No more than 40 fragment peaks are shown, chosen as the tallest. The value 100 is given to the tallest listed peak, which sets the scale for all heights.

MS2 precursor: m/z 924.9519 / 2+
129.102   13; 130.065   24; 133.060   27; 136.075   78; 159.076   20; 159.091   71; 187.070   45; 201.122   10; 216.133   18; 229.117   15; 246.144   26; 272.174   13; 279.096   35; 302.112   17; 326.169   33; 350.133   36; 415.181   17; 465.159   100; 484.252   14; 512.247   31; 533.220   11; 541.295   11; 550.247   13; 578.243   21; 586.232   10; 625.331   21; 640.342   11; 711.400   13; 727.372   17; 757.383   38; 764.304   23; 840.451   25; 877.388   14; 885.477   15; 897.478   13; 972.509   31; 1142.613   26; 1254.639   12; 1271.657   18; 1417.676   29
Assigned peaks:
- b4, 465.159
- Y immonium, 136.075
- W immonium, 159.091
- b2, 187.070
- y6, 757.383
- b3, 350.133
- int. YD, 279.096
- int. PLD, 326.169
- int. PLDW, 512.247
- y8, 972.509
- b13, 1417.676
- y1, 133.060
- y2, 246.144
- y10, 1142.613
- b7, 764.304
- b5, 578.243
- int. PLDWI, 625.331
- a2, 159.076
- int. SK, 216.133
- y11, 1271.657
- int. DW, 302.112
- int. DIEG, 415.181
- y2-NH3, 229.117
- y7, 885.477
- b8, 877.388
- a5, 550.247
- y11-NH3, 1254.639
- int. IS, 201.122
Peptide matches:
1. DAYDIEGISKPLDWIN - very strong
PTMs: none
Formula: C84H125N19O28
Precursor error: -2.6 ppm
Cleavages seen: 12 of 15
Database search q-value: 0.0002
Order taken from the database: D1-A2, P11-D13

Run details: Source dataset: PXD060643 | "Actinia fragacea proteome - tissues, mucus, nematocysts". Species: Actinia fragacea. The peptides result from digestion with trypsin. The mass spectrometer was Q Exactive HF.